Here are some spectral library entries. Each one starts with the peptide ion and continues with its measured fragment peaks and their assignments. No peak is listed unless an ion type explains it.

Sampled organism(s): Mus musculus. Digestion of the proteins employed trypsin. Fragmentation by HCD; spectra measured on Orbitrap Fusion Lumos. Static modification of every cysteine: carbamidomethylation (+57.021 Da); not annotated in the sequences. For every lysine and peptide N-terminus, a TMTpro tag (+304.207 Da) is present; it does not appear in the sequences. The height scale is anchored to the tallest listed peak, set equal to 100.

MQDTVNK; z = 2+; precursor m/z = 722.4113
305.21 87 whole tag
408.26 30 a1
436.26 70 b1
451.32 93 y1
536.32 7 a2
548.34 8 y2-NH3
564.31 38 b2
565.36 100 y2
664.43 31 y3
679.34 93 b3
713.41 12 p-H2O^2
713.90 24 p-NH3^2
762.37 10 b4-H2O
765.48 68 y4
780.39 71 b4
851.46 18 a5
861.45 15 b5-H2O
879.46 79 b5
880.51 31 y5
991.53 15 y6-NH3
993.50 50 b6
1008.57 32 y6
How sure: 0.99

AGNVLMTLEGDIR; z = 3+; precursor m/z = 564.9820
104.05 6 immonium M
175.12 19 y1
243.13 6 internal LE
271.18 5 y2-NH3
288.20 78 y2
305.21 15 whole tag
376.25 9 b1
433.27 8 b2
460.25 15 y4
547.32 89 b3
589.29 35 y5
618.39 22 a4
646.39 100 b4
702.38 23 y6
759.47 30 b5
803.42 30 y7
916.45 6 y8-H2O
934.47 35 y8
973.55 6 b7-H2O
974.53 7 b7-NH3
1047.55 7 y9
How sure: 0.99

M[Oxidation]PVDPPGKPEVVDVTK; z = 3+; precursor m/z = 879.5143
305.21 34 whole tag
451.32 40 y1
452.25 45 b1
552.37 22 y2
584.38 8 b3-CH4SO
648.37 6 b3
651.44 24 y3
684.44 29 internal PPGK
699.40 100 b4-CH4SO
723.92 8 b8^2
763.40 44 b4
766.47 17 y4
840.51 7 y10^2
858.18 8 p-CH4SO^3
858.51 13 p-CH4SO^3 isotope
865.54 12 y5
889.04 9 y11^2
910.53 8 internal PPGKPE
928.56 5 y12-H2O^2
937.57 68 y12^2
1190.69 42 y8
How sure: 0.99

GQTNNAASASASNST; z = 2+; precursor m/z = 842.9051
189.09 18 y2-H2O
490.29 37 b2
591.34 28 b3
705.38 36 b4
819.43 58 b5
890.46 60 b6
961.50 100 b7
1048.53 24 b8
How sure: 0.99

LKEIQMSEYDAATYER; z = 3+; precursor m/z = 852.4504
136.08 15 immonium Y
175.12 44 y1
304.16 8 y2
305.21 37 whole tag
390.30 14 a1
418.30 24 b1
425.81 8 b2^2
467.23 6 y3
490.33 40 b3^2
546.87 21 b4^2
568.27 9 y4
610.90 30 b5^2
639.31 6 y5
676.42 9 b6^2
710.35 100 y6
719.93 8 b7^2
775.45 6 b8-H2O^2
784.45 14 b8^2
825.37 17 y7
923.50 18 b10^2
979.64 5 b3
988.44 24 y8
1069.52 5 y15^2
1070.03 9 y15^2 isotope
1117.48 11 y9
1204.52 27 y10
1335.55 20 y11
1446.59 6 y12-NH3
1463.62 15 y12
1576.69 13 y13
1705.74 6 y14
1706.74 8 y14 isotope
How sure: 0.99